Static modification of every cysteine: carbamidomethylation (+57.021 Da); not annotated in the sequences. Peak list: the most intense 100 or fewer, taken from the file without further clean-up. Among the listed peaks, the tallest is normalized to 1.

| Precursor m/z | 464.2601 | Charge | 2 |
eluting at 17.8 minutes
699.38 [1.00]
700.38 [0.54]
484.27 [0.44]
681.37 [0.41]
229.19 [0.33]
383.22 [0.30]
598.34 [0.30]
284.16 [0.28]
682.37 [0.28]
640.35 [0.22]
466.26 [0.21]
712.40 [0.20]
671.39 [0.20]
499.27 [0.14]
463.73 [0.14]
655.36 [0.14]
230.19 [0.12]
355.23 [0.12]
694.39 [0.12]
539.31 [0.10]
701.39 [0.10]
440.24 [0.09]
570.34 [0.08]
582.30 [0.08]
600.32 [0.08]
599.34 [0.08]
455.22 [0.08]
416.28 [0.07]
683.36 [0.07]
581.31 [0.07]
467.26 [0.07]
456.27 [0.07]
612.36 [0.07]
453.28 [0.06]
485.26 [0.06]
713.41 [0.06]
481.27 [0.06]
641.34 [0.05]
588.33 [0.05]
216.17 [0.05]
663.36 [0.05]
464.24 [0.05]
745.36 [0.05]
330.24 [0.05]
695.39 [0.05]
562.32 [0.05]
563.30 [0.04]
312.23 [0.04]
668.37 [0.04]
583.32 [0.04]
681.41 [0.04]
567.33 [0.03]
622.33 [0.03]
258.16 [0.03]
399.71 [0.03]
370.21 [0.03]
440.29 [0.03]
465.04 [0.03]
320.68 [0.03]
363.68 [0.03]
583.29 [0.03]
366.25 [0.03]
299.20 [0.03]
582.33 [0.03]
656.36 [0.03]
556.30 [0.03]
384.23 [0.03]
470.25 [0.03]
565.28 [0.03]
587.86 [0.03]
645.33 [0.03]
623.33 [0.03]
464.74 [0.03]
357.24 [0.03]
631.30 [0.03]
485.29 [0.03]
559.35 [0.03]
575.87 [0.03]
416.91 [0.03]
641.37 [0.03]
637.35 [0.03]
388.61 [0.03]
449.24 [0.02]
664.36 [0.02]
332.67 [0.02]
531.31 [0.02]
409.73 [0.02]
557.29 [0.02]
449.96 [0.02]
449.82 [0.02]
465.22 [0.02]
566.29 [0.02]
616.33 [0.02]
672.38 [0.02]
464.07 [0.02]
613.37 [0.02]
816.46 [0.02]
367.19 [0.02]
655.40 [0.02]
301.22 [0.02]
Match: SKPADVTPL
Certainty: almost certain
Modifications: none; Matched intensity: 43%; From protein: Microtubule-associated protein 1B (MAP1B, P46821); Protein positions: 1175-1183; Species: Homo sapiens; Order taken from the database: S1-K2, P3-D5, P8-L9
Peak identities:
216.17	b2
229.19	y2
312.23	y3-H2O
330.24	y3
366.25	b4-H2O
481.27	b5-H2O
499.27	b5
570.34	a6
581.31	b6-NH3
598.34	b6
599.34	b6 13C
671.39	a7
681.37	b7-H2O
694.39	y7-H2O
695.39	y7-H2O 13C
699.38	b7
700.38	b7 13C
712.40	y7
713.41	y7 13C

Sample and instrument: Derived from Homo sapiens. Enzyme used for proteolysis: chymotrypsin. Instrument | timsTOF Pro 2. MS2 resolution: low (0.5 m/z tolerance).